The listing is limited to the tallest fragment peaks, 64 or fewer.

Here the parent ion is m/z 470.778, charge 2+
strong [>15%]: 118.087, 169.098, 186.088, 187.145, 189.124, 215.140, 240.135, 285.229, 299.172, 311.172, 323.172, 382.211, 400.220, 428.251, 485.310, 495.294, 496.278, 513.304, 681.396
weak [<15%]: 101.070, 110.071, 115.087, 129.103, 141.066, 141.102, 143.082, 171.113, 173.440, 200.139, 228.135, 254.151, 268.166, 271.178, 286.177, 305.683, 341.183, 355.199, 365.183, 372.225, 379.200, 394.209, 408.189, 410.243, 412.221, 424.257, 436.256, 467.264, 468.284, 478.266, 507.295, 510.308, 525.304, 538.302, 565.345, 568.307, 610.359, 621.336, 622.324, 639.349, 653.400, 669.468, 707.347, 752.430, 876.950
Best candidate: TIANIPAAAV (99%)
Modifications: none; Chemical formula: C42H73N11O13; Bonds covered: 8 of 9; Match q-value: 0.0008; Protein match: Protein phosphatase EYA3 (EYA3, Q99504); Protein's organism: Homo sapiens; Observed mass: 939.541 Da
Assignments:
ion	m/z
y1	118.087
y2	189.124
y5	428.251
b2	215.140
b3	286.177
b4	400.220
b5	513.304
b6	610.359
b7	681.396
b8	752.430
y2-H2O	171.113
b3-H2O	268.166
b4-H2O	382.211
b5-H2O	495.294
b5-NH3	496.278
a2	187.145
a4	372.225
a5	485.310
a7	653.400
int(AA-CO)	115.087
int(PA-CO)	141.102
int(AA)	143.082
int(PA)	169.098
int(AN)	186.088
int(NI-CO)	200.139
int(NI)	228.135
int(PAA)	240.135
int(IAN)	299.172
int(PAAA)	311.172

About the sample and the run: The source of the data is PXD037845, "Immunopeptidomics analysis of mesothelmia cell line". In terms of species, the sample is from Homo sapiens. The peptides were measured without protease digestion. The instrument used was Orbitrap Fusion.